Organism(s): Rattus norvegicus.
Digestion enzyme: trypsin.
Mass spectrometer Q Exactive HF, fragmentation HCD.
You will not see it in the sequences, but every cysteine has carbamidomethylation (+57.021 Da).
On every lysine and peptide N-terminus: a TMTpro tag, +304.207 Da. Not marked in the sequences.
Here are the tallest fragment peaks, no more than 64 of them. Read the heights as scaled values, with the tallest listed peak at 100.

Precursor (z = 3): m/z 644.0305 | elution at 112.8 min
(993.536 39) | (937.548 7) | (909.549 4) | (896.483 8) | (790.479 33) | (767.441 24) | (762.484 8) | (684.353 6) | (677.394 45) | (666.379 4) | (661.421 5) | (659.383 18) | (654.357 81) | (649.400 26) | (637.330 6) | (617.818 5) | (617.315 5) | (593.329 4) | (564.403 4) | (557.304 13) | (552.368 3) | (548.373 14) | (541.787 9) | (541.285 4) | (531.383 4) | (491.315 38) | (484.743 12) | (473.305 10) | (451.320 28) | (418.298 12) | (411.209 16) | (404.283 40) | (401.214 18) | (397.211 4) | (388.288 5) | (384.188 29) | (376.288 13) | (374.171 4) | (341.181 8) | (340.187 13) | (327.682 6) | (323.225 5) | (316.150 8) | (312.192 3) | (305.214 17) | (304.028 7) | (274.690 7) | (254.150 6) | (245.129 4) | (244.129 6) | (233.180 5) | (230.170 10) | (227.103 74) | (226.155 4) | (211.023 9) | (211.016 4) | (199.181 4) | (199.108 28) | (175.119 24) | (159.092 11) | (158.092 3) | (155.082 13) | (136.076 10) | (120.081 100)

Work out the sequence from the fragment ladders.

The precursor ion (m/z 644.0305, charge 3+) has a neutral mass of 1929.070 Da.

y ladder, read from the C-terminal end, beginning with water plus a proton (19.018):
y1 175.119: +156.101 = R
y3 401.214: +226.095 = possibly E + P (order not shown)
y 557.304: +156.090 = possibly R, or G + V (order not shown)
y 654.357: +97.053 = P
y 767.441: +113.084 = L/I
y 896.483: +129.042 = E
y 993.536: +97.053 = P
Beyond the last y ion, up to the whole peptide (MH+): 936.54 = unidentified residues

b-ion series, N-terminus onward, starting at 1.007 (a proton):
b1 404.283: +403.276 = V with the terminal +304.21
b2 491.315: +87.032 = S
b3 677.394: +186.079 = W
b4 790.479: +113.085 = L/I
b5 937.548: +147.069 = F

Putting the steps together: VSWLFPELP[gap 156.090][gap 226.095]R. This is not a full sequence. L = Leu or Ile.

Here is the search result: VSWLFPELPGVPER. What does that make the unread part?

Gap 156.090 -> GV (156.090)
Gap 226.095 -> PE (226.095)
The peptide's calculated mass is 1929.068 Da.

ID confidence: firm, 99%
Annotated peaks:
175.119  y1
401.214  y3
557.304  y5
654.357  y6
327.682  y6^2+
767.441  y7
896.483  y8
993.536  y9
404.283  b1
491.315  b2
677.394  b3
790.479  b4
937.548  b5
158.092  y1-NH3
384.188  y3-NH3
637.330  y6-NH3
473.305  b2-H2O
659.383  b3-H2O
376.288  a1
649.400  a3
762.484  a4
909.549  a5
155.082  internal-PG
199.108  internal-PE-CO
227.103  internal-PE
245.129  internal-FP
254.150  internal-PGV
340.187  internal-PEL
374.171  internal-FPE
397.211  internal-ELPG
593.329  internal-PELPGV
120.081  imm. F
159.092  imm. W
305.214  whole tag